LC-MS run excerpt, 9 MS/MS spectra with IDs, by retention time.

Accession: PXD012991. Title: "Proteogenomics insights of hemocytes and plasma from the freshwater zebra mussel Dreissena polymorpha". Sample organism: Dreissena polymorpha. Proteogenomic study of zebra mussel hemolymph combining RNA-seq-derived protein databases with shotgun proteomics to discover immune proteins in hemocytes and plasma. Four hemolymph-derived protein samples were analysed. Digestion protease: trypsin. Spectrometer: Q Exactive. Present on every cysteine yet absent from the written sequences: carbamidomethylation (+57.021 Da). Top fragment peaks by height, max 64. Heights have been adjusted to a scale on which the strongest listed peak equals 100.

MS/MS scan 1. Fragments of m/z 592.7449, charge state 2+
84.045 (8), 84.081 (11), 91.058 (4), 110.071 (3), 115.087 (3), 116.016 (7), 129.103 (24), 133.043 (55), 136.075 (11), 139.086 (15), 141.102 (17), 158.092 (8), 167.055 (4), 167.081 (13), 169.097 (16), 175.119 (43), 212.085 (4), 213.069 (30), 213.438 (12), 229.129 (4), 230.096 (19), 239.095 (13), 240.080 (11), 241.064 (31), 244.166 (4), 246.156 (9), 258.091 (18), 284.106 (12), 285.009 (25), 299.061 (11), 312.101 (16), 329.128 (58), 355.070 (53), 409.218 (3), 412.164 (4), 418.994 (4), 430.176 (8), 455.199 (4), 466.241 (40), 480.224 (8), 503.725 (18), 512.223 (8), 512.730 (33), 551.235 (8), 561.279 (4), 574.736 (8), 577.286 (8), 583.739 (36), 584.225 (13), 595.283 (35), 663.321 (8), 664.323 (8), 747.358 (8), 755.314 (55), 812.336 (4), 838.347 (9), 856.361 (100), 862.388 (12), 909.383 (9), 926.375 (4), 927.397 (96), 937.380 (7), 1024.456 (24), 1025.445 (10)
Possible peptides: {"CPATCEGYAR": "confident, 99%"}
Cleavages seen: 9 of 9
Fragment ions: y7 = 856.361, y8 = 927.397, b3 = 329.128, y6 = 755.314, a1 = 133.043, y1 = 175.119, y4 = 466.241, prec-H2O++ = 583.739, y5 = 595.283, y9++ = 512.730, y9 = 1024.456, a2 = 230.096, b2 = 258.091, y9-H2O++ = 503.725, int PA-CO = 141.102, int PA = 169.097, prec-NH3++ = 584.225, b2-H2O = 240.080, Y immonium = 136.075, y8-H2O = 909.383, y2 = 246.156, y7-H2O = 838.347, b4 = 430.176, E-H2O immonium = 84.045, y1-NH3 = 158.092, b4-H2O = 412.164, y8-H2O++ = 455.199, y2-NH3 = 229.129, y3 = 409.218

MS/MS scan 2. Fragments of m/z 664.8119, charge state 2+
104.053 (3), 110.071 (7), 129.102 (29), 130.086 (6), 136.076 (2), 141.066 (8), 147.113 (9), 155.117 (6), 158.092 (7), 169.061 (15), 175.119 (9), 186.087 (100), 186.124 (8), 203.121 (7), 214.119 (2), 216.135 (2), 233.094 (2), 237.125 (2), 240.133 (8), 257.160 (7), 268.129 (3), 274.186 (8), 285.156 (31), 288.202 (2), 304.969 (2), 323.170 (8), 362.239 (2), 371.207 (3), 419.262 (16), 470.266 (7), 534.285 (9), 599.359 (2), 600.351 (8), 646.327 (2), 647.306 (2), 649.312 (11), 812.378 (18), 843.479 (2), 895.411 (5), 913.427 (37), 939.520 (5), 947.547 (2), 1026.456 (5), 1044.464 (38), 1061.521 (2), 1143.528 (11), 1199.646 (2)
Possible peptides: {"ANVMTYDDGSKK": "confident, 99%"}
Cleavages seen: 9 of 11
Fragment ions: b2 = 186.087, y9 = 1044.464, y8 = 913.427, b3 = 285.156, y1-H2O = 129.102, y7 = 812.378, y4 = 419.262, b2-NH3 = 169.061, y6 = 649.312, y10 = 1143.528, y1 = 147.113, y5 = 534.285, int NV-CO = 186.124, a3 = 257.160, a2 = 158.092, y1-NH3 = 130.086, y9-H2O = 1026.456, y8-H2O = 895.411, b3-NH3 = 268.129, M immonium = 104.053, Y immonium = 136.076, y3 = 362.239, int NV = 214.119, int SK = 216.135, int MT = 233.094

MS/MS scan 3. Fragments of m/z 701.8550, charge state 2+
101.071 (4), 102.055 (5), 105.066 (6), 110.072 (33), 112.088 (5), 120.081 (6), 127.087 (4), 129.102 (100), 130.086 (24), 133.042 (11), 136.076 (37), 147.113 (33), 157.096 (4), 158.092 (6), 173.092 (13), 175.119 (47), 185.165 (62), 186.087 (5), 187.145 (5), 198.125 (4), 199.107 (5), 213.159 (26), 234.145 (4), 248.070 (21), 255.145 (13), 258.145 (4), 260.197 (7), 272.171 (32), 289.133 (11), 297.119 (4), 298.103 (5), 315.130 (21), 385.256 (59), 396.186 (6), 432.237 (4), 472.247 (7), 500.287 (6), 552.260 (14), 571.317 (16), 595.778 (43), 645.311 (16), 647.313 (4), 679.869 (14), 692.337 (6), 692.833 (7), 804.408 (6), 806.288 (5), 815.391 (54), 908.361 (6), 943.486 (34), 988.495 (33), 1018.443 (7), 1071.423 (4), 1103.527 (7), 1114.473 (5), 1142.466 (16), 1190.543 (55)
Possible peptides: {"LVSCKDEADIPR": "confident, 99%"}
Cleavages seen: 10 of 11
Protein: STING ligand-binding domain-containing protein (DPMN_132243, A0A9D4FTH1)
Protein positions: 324-335
Protein's organism: Dreissena polymorpha
Fragment ions: a2 = 185.165, y3 = 385.256, y10 = 1190.543, y7 = 815.391, y1 = 175.119, y10++ = 595.778, y8 = 943.486, y2 = 272.171, b2 = 213.159, int SC = 248.070, y11++ = 645.311, y5 = 571.317, y9++ = 552.260, y2-NH3 = 255.145, int CK = 289.133, C(cam) immonium = 133.042, y9 = 1103.527, y8++ = 472.247, b9 = 1018.443, y4 = 500.287, y1-NH3 = 158.092, R-NH3 immonium = 112.088, E immonium = 102.055

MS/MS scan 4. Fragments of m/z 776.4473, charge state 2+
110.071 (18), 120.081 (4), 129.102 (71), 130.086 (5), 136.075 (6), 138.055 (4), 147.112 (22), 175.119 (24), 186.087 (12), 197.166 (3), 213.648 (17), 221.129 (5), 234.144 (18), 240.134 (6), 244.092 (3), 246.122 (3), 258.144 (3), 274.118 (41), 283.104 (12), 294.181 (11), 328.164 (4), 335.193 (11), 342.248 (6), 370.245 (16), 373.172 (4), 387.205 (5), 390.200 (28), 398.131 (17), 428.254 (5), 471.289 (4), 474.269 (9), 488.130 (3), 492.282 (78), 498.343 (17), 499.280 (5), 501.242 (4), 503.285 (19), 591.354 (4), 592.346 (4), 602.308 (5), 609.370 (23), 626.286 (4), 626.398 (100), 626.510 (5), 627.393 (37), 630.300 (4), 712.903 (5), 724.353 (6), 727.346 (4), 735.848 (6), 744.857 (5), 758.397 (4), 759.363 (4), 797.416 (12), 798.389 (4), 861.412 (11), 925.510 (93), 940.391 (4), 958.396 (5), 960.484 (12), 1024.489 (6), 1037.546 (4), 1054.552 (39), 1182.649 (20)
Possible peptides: {"KAGLKEPSDPLVAAR": "probable, 90%"}
Cleavages seen: 5 of 14
Fragment ions: y6 = 626.398, y9 = 925.510, y10 = 1054.552, y1 = 175.119, b6-H2O = 609.370, y11 = 1182.649, b5 = 498.343, b4 = 370.245, a4 = 342.248, b3-NH3 = 240.134

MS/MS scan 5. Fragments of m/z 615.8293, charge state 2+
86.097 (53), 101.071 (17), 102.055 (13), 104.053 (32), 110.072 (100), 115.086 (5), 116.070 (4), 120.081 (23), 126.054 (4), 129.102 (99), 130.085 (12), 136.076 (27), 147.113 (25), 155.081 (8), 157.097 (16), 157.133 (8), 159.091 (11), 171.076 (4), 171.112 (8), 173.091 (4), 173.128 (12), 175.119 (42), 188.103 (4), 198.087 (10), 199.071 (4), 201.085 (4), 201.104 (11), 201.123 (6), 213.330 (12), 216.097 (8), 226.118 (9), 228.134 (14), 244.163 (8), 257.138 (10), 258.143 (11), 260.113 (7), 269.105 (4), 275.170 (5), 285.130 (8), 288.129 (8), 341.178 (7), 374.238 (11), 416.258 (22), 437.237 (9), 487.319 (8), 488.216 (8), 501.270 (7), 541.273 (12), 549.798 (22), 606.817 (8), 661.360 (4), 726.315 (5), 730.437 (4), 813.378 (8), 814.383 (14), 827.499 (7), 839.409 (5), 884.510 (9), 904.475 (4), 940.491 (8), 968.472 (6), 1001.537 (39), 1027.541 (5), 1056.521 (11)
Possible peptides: {"QSMGPGSVIVQK": "confident, 99%"}
Cleavages seen: 8 of 11
Protein: IF rod domain-containing protein (DPMN_148572, A0A9D4FB47)
Protein positions: 14-25
Protein's organism: Dreissena polymorpha
Fragment ions: y1-H2O = 129.102, L/I immonium = 86.097, M immonium = 104.053, y1 = 147.113, a1 = 101.071, y1-NH3 = 130.085, y2-NH3 = 258.143, y3 = 374.238, b2-H2O = 198.087, y9 = 884.510, y4 = 487.319, prec-H2O++ = 606.817, b2 = 216.097, y8 = 827.499, int PGSV = 341.178, b9-H2O = 839.409, y2 = 275.170, b8-H2O = 726.315, y7 = 730.437, a2 = 188.103, b2-NH3 = 199.071

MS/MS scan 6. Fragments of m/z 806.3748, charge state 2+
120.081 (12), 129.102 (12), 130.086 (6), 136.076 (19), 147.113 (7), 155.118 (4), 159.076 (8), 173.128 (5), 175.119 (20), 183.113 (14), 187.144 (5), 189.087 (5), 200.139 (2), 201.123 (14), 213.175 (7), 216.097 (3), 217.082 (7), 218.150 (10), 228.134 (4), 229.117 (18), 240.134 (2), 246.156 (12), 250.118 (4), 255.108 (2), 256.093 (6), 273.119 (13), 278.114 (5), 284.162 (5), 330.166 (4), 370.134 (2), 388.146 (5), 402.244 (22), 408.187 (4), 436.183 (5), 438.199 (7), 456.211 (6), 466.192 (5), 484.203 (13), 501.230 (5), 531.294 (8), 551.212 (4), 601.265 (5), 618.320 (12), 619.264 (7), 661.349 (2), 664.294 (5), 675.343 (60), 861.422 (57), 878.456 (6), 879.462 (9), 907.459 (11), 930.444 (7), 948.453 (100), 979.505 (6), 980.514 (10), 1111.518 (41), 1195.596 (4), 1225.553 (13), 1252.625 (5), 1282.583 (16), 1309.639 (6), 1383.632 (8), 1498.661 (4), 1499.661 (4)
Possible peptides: {"LDTGNYSWGSEGVAR": "confident, 99%"}
Cleavages seen: 13 of 14
Fragment ions: y9 = 948.453, y7 = 675.343, y8 = 861.422, y10 = 1111.518, y4 = 402.244, y1 = 175.119, Y immonium = 136.076, b2 = 229.117, y12 = 1282.583, a2 = 201.123, y11 = 1225.553, b5-NH3 = 484.203, int TGN = 273.119, y6 = 618.320, y2 = 246.156, int TG = 159.076, y13 = 1383.632, y5 = 531.294, y9-H2O = 930.444, int DT = 217.082, int NY = 278.114, b5 = 501.230, int DTGN = 388.146, int DT-CO = 189.087, int TGNY = 436.183, b6 = 664.294, int NY-CO = 250.118, int GVA = 228.134, y14 isotope = 1499.661, y14 = 1498.661, b3 = 330.166, int TGN-H2O = 255.108

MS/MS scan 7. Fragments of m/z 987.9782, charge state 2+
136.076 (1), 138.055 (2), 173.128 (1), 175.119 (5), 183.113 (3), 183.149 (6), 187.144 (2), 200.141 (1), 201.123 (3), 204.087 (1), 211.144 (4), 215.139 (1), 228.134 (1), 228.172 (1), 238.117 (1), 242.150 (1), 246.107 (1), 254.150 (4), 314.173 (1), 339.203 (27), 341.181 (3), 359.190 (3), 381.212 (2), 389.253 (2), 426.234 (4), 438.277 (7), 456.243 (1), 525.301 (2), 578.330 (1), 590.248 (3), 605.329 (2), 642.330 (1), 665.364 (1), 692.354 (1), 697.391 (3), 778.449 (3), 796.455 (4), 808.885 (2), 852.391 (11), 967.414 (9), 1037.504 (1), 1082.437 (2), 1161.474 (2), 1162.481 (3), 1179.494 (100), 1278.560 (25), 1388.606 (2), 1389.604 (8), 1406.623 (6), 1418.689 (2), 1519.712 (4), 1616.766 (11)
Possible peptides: {"LSASPLQVPDDCSSETLR": "confident, 99%"}
Cleavages seen: 13 of 17
Protein: Uncharacterized protein (DPMN_129293, A0A9D4JY50)
Protein positions: 35-52
Protein's organism: Dreissena polymorpha
Fragment ions: y10 = 1179.494, int PLQ = 339.203, y11 = 1278.560, y14 = 1616.766, y7 = 852.391, y8 = 967.414, y12-NH3 = 1389.604, y12 = 1406.623, int PL-CO = 183.149, y1 = 175.119, int PL = 211.144, b8 = 796.455, b3-H2O = 254.150, y13 = 1519.712, int SPLQ = 426.234, b2-H2O = 183.113, b7 = 697.391, y10-NH3 = 1162.481, b4 = 359.190, y10++ = 590.248, b8-H2O = 778.449, b2 = 201.123, b4-H2O = 341.181, y10-H2O = 1161.474, y9 = 1082.437, y14++ = 808.885, y3 = 389.253, y5 = 605.329, y12-H2O = 1388.606, int TL-CO = 187.144, int TL = 215.139, y6 = 692.354, b5 = 456.243, int LQ = 242.150, int QV-CO = 200.141, a2 = 173.128, int QV = 228.134, int SAS = 246.107

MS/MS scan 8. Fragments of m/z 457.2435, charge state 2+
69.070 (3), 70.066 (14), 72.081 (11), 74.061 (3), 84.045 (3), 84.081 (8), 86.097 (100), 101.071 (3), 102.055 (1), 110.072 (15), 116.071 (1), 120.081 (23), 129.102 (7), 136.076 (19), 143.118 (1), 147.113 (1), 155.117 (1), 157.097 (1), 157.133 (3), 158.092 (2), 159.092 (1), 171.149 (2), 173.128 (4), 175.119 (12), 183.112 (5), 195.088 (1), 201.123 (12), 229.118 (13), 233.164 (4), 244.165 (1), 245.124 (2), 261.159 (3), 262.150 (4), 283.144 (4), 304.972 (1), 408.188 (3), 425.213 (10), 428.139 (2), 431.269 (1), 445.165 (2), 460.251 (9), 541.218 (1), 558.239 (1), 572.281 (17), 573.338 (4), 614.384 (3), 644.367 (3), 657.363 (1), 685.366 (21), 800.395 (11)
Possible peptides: {"IDLFYSR": "confident, 99%"}
Cleavages seen: 6 of 6
Protein: NTR domain-containing protein (DPMN_172131, A0A9D4E2J1)
Protein positions: 1371-1377
Protein's organism: Dreissena polymorpha
Fragment ions: L/I immonium = 86.097, F immonium = 120.081, y5 = 685.366, Y immonium = 136.076, y4 = 572.281, b2 = 229.118, a2 = 201.123, y1 = 175.119, y6 = 800.395, y3 = 425.213, int LF-CO = 233.164, y2 = 262.150, y3-NH3 = 408.188, int LF = 261.159, y2-NH3 = 245.124, y1-NH3 = 158.092

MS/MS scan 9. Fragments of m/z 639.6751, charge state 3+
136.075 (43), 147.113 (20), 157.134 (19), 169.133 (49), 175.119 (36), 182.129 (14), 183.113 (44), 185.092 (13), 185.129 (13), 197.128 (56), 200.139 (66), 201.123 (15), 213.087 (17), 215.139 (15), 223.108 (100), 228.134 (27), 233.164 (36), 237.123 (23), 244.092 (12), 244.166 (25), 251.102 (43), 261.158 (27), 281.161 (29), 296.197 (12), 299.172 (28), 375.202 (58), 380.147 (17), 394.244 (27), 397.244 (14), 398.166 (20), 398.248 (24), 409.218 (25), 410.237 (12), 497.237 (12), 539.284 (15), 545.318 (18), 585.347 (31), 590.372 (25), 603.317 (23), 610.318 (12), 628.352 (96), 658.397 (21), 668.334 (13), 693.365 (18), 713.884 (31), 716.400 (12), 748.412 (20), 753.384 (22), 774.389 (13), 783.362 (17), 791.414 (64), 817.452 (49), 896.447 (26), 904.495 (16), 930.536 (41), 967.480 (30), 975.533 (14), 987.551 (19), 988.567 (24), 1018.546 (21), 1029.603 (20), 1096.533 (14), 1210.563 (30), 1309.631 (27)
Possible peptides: {"QVAIPVVNEALDEHGTPK": "confident, 99%"}
Cleavages seen: 12 of 17
Protein: NADPH-dependent FMN reductase-like domain-containing protein (DPMN_187333, A0A9D4DRC7)
Protein positions: 147-164
Protein's organism: Dreissena polymorpha
Fragment ions: a2 = 200.139, y11 = 1210.563, y9 = 967.480, b3-H2O = 281.161, b3 = 299.172, b2 = 228.134, b4-H2O = 394.244, y12 = 1309.631, y8 = 896.447, b6-H2O = 590.372, y2 = 244.166, y14++ = 753.384, y1 = 147.113, y7 = 783.362, int PVVNE = 539.284, y10 = 1096.533, y6 = 668.334, int PVVN = 410.237, int PVVNEA = 610.318, int PVV = 296.197